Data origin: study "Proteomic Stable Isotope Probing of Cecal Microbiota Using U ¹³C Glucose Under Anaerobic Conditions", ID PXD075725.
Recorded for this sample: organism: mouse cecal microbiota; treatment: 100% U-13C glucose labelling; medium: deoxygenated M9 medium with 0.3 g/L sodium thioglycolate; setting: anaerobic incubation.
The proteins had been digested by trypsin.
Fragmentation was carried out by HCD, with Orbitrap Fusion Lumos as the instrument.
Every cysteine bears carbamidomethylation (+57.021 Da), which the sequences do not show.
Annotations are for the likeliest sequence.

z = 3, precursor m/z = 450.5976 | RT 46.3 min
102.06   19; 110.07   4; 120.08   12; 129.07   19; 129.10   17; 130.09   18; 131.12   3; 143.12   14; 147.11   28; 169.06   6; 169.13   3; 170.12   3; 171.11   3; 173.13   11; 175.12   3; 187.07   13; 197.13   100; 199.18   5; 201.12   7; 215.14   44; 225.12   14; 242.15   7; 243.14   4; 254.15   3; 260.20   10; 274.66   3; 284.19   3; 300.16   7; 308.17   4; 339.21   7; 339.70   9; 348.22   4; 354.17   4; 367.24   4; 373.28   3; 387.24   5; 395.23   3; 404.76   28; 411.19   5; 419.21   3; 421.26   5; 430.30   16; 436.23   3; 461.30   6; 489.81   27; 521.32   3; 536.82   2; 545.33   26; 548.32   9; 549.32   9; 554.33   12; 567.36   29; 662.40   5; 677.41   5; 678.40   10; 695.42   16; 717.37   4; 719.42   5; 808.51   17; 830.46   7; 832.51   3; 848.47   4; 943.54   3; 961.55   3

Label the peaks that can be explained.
{"y1 +K": 147.11, "y2 +I": 260.20, "y3 +L": 373.28, "y4 +G": 430.30, "y5 +H": 567.36, "y5 2+": 284.19, "y6 +Q": 695.42, "y6 2+": 348.22, "y7 +L": 808.51, "y7 2+": 404.76, "y8 2+ +L": 461.30, "y9 2+ +G": 489.81, "y10 2+ +E": 554.33, "b2 +EI": 243.14, "y1-H2O": 129.10, "y1-NH3": 130.09, "y6-NH3": 678.40, "y6-NH3 2+": 339.70, "y10-H2O 2+": 545.33, "b2-H2O": 225.12, "b3-H2O": 354.17, "b4-H2O": 411.19, "a1": 102.06, "a2": 215.14, "int. GL-CO": 143.12, "int. EG-H2O": 169.06, "int. GL": 171.11, "int. EG": 187.07, "int. LQ": 242.15, "int. IEG": 300.16, "int. HGL": 308.17, "int. HGLI": 421.26, "int. LQHG": 436.23, "immonium H": 110.07}

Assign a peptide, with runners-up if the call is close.
1) EIEGLLQHGLIK [0.99]